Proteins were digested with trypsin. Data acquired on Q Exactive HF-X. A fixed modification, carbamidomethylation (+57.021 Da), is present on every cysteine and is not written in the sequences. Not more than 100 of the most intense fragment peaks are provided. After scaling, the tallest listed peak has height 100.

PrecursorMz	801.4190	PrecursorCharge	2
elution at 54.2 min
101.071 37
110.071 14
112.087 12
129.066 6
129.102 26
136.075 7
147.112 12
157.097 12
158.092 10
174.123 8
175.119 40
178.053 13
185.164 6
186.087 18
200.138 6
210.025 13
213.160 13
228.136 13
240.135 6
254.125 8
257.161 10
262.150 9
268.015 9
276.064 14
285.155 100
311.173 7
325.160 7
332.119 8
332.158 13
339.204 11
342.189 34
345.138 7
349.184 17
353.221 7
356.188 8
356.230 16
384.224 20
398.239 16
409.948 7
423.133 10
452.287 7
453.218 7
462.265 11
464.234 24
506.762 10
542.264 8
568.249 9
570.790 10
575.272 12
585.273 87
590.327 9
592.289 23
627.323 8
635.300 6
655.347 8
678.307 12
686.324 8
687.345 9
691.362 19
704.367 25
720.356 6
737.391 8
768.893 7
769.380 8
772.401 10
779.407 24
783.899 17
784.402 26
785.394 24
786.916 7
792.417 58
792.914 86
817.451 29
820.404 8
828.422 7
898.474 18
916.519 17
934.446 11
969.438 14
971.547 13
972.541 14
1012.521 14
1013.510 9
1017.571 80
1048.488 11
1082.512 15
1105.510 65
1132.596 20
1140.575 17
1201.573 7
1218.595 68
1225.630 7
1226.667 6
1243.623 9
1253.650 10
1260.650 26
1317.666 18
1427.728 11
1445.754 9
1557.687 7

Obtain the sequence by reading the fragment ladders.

The precursor sits at m/z 801.4190 with charge 2+, so the neutral mass is 1600.823 Da.

Beginning at water plus a proton (19.018), read the y ions from the C-terminus:
y1 175.119: +156.101 = R
y2 262.150: +87.031 = S
y3 349.184: +87.034 = S
y4 462.265: +113.081 = L/I
y5 590.327: +128.062 = Q
y6 704.367: +114.040 = N
y7 817.451: +113.084 = L/I
y8 916.519: +99.068 = V
y9 1017.571: +101.052 = T
y10 1132.596: +115.025 = D
y11 1260.650: +128.054 = Q
What is left from the last y ion to MH+: 341.18 = an unresolved gap

b fragments, read from the N-terminus, starting with one proton (1.007):
b(n) 129.066: +128.059 = a mass that would fit Q, or A + G
b(n) 186.087: +57.021 = G
b(n) 342.189: +156.102 = R
b(n) 585.273: +243.084 = a mass that would fit D + Q, or E + N, or G + W
b(n) 686.324: +101.051 = T
b(n) 785.394: +99.070 = V
b(n) 898.474: +113.080 = L/I
b(n) 1012.521: +114.047 = N
b(n) 1140.575: +128.054 = Q
b(n) 1253.650: +113.075 = L/I
b(n) 1427.728: +174.078 = a gap consistent with S + S
Last b ion to whole peptide (MH+, less water): 156.09 = R

Putting the steps together: [128.059 Da]GRQDTVLNQLSSR. This is not a full sequence. Leu and Ile weigh the same, so both are written L.

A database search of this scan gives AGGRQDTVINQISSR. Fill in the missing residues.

128.059 Da is AG, whose residues add up to 128.059.
The whole peptide comes to 1600.828 Da, against 1600.823 measured.

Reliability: 99%
Peak assignments: 585.273 b6+ | 792.914 precursor-NH3++ | 1017.571 y9+ | 792.417 precursor-H2O++ | 175.119 y1+ | 101.071 a2+ | 342.189 b4+ | 817.451 y7+ | 1260.650 y11+ | 704.367 y6+ | 785.394 b8+ | 1132.596 y10+ | 898.474 b9+ | 186.087 b3+ | 916.519 y8+ | 1140.575 b11+ | 349.184 y3+ | 1012.521 b10+ | 213.160 int. VI | 228.136 int. IN | 332.158 y3-NH3+ | 112.087 immonium R-NH3 | 1427.728 b14+ | 462.265 y4+ | 1253.650 b12+ | 158.092 a3+ | 506.762 b10++ | 570.790 b11++ | 262.150 y2+ | 1243.623 y11-NH3+ | 568.249 b6-NH3+ | 590.327 y5+ | 687.345 y6-NH3+ | 686.324 b7+ | 627.323 b12++ | 737.391 y13++ | 453.218 b5-NH3+ | 325.160 b4-NH3+ | 345.138 int. QDT | 185.164 int. VI-CO | 129.066 b2+ | 200.138 int. IN-CO